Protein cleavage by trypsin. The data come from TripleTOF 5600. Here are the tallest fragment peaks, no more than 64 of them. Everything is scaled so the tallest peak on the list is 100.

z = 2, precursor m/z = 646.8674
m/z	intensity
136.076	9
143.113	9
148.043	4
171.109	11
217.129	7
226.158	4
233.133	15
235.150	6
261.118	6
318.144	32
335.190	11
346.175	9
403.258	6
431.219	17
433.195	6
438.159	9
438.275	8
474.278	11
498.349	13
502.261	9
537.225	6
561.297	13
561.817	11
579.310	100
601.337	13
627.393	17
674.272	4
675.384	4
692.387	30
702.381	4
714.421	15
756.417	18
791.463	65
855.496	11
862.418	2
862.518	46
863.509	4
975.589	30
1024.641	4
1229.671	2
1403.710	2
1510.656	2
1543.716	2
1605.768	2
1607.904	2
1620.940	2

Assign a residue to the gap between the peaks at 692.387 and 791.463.
The residue mass of valine (V) is 99.068, which matches the gap of 99.076.

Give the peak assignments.
335.190 (y3+ +TSK), 579.310 (y5+ +PF), 692.387 (y6+ +I), 791.463 (y7+ +V), 862.518 (y8+ +A), 975.589 (y9+ +I), 561.817 (y10++ +M[Oxidation]), 318.144 (b3+ +GLM[Oxidation]), 502.261 (b5+ +IA), 601.337 (b6+ +V), 714.421 (b7+ +I), 561.297 (y5-H2O+), 675.384 (y6-NH3+), 346.175 (PFT internal)

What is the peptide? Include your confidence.
GLM[Oxidation]IAVIPFTSK
Certainty: 99%
Also possible: -

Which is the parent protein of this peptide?
Transcription regulator (NOT1, F4HVV6), residues 1135 to 1146; it is shared, with other genes numbering 3.

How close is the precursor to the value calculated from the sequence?
m/z (calc) = 646.8678; error = -0.6 ppm.

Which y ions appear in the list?
y3, y5, y6, y7, y8, y9 and y10.

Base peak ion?
The peak at m/z 579.310 is y5+: the last 5 residues (PFTSK), charge 1+.